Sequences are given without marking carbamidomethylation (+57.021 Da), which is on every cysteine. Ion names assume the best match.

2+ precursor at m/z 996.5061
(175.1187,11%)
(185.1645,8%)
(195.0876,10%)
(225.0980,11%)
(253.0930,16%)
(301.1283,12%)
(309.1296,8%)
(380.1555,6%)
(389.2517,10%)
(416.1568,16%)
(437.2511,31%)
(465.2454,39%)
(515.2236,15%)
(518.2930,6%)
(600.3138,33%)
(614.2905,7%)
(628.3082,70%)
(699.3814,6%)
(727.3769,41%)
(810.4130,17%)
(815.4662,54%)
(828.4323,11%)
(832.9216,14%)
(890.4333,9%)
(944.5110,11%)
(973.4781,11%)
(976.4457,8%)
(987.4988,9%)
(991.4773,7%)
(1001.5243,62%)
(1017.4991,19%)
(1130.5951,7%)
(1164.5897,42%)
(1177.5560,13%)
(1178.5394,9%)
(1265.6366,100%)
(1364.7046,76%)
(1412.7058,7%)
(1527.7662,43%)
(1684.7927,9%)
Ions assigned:
175.1187	y1 +R
389.2517	y3 +TI
518.2930	y4 +E
815.4662	y7 +PTV
944.5110	y8 +E
1001.5243	y9 +G
1164.5897	y10 +Y
1265.6366	y11 +T
1364.7046	y12 +V
1527.7662	y13 +Y
832.9216	y14++ +H
890.4333	y15++ +D
465.2454	b4
628.3082	b5 +Y
727.3769	b6 +V
828.4323	b7 +T
1177.5560	b10 +YGE
810.4130	b7-H2O
973.4781	b8-H2O
185.1645	a2
437.2511	a4
600.3138	a5
699.3814	a6
987.4988	precursor-H2O++
225.0980	internal-DH-CO
253.0930	internal-DH
301.1283	internal-HY
416.1568	internal-DHY
515.2236	internal-VDHY
Top hit: IVDHYVTYGEPTVETIR (prob. 99%)
Chemical formula: C90H138N22O29 | Calculated monoisotopic mass: 1991.0000 Da | Precursor mass error: -1.2 ppm | Explained intensity: 89% | Backbone bonds with an ion: 12 of 16 | Protein's organism: Giardia intestinalis | Observed mass: 1990.998 Da

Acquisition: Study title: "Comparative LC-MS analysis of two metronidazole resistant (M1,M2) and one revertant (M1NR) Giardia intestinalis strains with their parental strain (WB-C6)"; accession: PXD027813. Source species: Giardia lamblia ATCC 50803. Sample conditions: material: trophozoite cells; medium: TYI-S-33; strain: WB-C6; genotype: parental, metronidazole sensitive. The digestion used trypsin. Spectra were acquired by HCD fragmentation; the instrument was Q Exactive Plus.